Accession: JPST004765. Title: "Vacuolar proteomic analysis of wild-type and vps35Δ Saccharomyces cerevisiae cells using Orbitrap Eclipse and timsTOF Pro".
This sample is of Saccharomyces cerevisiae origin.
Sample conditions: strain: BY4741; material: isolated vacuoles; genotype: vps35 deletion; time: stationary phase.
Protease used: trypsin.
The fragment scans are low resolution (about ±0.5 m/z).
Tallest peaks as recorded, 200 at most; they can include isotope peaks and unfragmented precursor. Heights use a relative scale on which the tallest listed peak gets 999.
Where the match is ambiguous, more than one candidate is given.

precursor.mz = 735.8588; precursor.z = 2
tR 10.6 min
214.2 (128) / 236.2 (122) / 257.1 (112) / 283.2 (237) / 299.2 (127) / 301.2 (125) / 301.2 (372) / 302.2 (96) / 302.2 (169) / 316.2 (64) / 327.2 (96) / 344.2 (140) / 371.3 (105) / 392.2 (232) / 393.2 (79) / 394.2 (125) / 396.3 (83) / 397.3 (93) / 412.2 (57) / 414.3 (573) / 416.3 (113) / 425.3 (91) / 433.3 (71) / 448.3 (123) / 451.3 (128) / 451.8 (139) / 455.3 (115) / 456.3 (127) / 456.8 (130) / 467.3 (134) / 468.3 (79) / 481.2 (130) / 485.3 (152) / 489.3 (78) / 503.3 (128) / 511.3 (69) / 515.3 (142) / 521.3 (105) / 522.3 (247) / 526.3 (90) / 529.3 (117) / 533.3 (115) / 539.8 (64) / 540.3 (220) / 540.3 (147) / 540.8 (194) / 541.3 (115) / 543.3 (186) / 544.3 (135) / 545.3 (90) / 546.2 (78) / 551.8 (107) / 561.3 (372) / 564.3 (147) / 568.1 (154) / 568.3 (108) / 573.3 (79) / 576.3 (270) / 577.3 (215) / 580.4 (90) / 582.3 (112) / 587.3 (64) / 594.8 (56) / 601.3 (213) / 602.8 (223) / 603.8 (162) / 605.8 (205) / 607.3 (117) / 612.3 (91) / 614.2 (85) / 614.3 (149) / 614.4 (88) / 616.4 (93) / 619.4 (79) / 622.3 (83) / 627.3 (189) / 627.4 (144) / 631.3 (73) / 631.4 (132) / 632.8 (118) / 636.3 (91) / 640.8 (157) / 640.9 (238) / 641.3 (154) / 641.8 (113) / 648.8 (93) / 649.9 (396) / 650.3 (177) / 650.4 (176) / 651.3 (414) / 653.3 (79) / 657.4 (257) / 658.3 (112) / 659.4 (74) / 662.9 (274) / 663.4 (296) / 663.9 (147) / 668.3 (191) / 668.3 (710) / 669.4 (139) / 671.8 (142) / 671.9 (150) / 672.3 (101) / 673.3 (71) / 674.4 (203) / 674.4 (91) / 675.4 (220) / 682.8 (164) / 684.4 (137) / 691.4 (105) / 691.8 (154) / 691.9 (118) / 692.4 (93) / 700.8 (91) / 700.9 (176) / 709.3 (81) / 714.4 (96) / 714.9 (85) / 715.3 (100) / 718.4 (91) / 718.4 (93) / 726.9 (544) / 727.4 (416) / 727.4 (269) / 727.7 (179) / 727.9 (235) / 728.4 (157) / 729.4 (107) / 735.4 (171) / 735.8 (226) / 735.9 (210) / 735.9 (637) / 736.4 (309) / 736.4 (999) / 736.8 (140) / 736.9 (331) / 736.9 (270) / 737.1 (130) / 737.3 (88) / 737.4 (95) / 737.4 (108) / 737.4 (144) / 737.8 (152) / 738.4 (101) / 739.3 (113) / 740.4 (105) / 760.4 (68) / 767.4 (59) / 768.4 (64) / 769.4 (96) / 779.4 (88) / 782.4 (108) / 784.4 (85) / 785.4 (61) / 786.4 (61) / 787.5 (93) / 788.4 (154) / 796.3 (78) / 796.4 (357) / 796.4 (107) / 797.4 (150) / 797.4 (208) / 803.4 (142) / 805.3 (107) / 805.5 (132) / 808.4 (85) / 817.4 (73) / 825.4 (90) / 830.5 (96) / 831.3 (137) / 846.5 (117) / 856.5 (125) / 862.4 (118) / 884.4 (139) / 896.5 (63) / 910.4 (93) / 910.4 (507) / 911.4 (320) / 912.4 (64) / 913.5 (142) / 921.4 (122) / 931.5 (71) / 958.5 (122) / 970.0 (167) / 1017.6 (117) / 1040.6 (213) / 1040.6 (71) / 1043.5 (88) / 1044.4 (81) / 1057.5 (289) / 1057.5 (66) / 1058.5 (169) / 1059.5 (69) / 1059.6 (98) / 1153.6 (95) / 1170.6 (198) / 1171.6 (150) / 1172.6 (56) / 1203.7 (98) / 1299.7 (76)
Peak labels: 412.2 (y3), 540.3 (y4), 668.3 (y5), 796.4 (y6), 910.4 (y7), 1057.5 (y8), 1170.6 (y9), 649.9 (y10++), 301.2 (b3), 414.3 (b4), 561.3 (b5), 675.4 (b6), 803.4 (b7), 931.5 (b8), 662.9 (b11++), 394.2 (y3-H2O), 522.3 (y4-H2O), 283.2 (b3-H2O), 396.3 (b4-H2O), 397.3 (b4-NH3), 543.3 (b5-H2O), 657.4 (b6-H2O), 786.4 (b7-NH3), 533.3 (a5), 726.9 (precursor-H2O++), 669.4 (y5 iso1), 911.4 (y7 iso1), 1171.6 (y9 iso1)
Likeliest peptide: ATQLFNQQQQHQ
Certainty: 99%
Precursor mass error: +1.3 ppm; Measured neutral mass: 1469.703 Da; Stretches of unproven order: A1-T2, Q10-H11